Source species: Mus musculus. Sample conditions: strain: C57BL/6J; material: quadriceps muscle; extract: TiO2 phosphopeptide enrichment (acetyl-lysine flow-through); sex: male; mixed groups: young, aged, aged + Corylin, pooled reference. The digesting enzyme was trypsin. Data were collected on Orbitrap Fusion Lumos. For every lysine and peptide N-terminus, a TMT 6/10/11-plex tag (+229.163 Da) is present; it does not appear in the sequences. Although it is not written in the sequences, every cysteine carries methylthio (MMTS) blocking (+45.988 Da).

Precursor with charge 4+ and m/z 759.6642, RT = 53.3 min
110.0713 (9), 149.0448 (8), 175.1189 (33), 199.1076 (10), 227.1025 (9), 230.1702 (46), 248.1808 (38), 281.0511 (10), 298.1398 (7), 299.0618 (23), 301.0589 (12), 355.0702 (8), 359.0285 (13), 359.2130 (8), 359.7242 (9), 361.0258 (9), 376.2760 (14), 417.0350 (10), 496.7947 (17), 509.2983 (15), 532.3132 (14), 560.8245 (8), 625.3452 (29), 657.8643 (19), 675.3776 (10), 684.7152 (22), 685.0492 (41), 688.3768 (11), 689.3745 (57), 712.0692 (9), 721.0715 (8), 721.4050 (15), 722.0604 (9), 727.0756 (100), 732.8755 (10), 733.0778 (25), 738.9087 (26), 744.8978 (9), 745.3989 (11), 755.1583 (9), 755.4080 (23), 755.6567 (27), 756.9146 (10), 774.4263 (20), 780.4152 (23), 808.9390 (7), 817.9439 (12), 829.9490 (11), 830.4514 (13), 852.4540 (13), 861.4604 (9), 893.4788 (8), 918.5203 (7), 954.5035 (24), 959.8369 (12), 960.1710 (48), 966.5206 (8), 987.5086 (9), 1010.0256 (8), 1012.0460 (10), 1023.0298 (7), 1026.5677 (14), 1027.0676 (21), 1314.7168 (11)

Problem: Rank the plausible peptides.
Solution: EFKEAGEQVASSPAEVAEKADR
Assignment confidence: confident
Other possibilities: n/a

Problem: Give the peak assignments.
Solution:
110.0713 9 none
149.0448 8 none
175.1189 33 y1
199.1076 10 none
227.1025 9 none
230.1702 46 cleaved tag
248.1808 38 none
281.0511 10 none
298.1398 7 internal-PAE
299.0618 23 none
301.0589 12 none
355.0702 8 none
359.0285 13 none
359.2130 8 b1
359.7242 9 y4++
361.0258 9 none
376.2760 14 none
417.0350 10 none
496.7947 17 b4++
509.2983 15 y7++
532.3132 14 b5++
560.8245 8 b6++
625.3452 29 b7++
657.8643 19 y10++
675.3776 10 none
684.7152 22 none
685.0492 41 none
688.3768 11 none
689.3745 57 b8++
712.0692 9 none
721.0715 8 none
721.4050 15 none
722.0604 9 none
727.0756 100 none
732.8755 10 none
733.0778 25 none
738.9087 26 b9++
744.8978 9 y12++
745.3989 11 y12++ isotope
755.1583 9 prec-H2O++++
755.4080 23 prec-NH3++++
755.6567 27 prec-NH3++++ isotope
756.9146 10 none
774.4263 20 b10++
780.4152 23 y13++
808.9390 7 b11-H2O++
817.9439 12 b11++
829.9490 11 y14++
830.4514 13 y5-NH3
852.4540 13 b12-H2O++
861.4604 9 b12++
893.4788 8 none
918.5203 7 y6
954.5035 24 b21+++
959.8369 12 none
960.1710 48 none
966.5206 8 none
987.5086 9 none
1010.0256 8 b15++
1012.0460 10 none
1023.0298 7 none
1026.5677 14 none
1027.0676 21 none
1314.7168 11 y10

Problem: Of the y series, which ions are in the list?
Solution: y1, y4, y6, y7, y10, y12, y13 and y14.

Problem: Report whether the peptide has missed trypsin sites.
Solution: Cleavage did not occur after K3 and K19; the total is 2.

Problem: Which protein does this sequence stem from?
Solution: 3-hydroxyisobutyrate dehydrogenase, mitochondrial (Hibadh, Q99L13), residues 76 to 97.

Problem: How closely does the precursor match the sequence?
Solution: Compared with the calculated m/z (759.6618), the error amounts to +3.2 ppm.